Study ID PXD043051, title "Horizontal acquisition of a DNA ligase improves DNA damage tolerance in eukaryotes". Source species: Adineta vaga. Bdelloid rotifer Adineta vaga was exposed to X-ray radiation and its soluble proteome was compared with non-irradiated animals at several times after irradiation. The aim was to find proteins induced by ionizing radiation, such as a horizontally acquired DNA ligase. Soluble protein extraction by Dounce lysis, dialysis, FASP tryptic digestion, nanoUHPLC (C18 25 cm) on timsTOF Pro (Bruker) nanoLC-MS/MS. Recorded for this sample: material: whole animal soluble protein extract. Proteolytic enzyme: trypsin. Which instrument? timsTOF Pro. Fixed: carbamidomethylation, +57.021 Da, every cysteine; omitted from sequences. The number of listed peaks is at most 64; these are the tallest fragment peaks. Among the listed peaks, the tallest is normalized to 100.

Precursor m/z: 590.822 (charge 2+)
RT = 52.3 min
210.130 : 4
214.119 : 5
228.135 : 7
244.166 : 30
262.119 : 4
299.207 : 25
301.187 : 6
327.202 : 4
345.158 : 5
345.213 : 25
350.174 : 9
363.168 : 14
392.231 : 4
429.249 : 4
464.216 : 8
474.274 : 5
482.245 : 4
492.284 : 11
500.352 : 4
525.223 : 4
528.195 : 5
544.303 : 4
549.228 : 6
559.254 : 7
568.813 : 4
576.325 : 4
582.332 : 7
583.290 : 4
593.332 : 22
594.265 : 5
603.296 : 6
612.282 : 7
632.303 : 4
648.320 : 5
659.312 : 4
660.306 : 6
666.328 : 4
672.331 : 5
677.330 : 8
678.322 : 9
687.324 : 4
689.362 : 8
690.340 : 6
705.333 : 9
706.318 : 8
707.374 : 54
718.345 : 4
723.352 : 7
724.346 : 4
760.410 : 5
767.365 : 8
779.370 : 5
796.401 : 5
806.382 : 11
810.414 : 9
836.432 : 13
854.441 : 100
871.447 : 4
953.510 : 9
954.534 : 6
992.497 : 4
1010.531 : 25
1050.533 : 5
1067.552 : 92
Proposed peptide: IGGVFNTFTPK
Certainty: near certain, 99%
Chemical formula: C56H85N13O15
Theoretical neutral mass: 1179.6288 Da
Cleavages seen: 9 of 10
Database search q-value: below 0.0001
Order taken from the database: P10-K11
Peak annotations:
int(GGV): 214.119
b3+: 228.135
y2+: 244.166
int(FN): 262.119
a4+: 299.207
b4+: 327.202
int(FNT-H2O): 345.158
y3+: 345.213
int(TFT): 350.174
int(FNT): 363.168
int(NTFT): 464.216
b5+: 474.274
y4+: 492.284
y5+: 593.332
b7-NH3+: 672.331
b7+: 689.362
y6+: 707.374
b8+: 836.432
y7+: 854.441
y8+: 953.510
y9+: 1010.531
y10-NH3+: 1050.533
y10+: 1067.552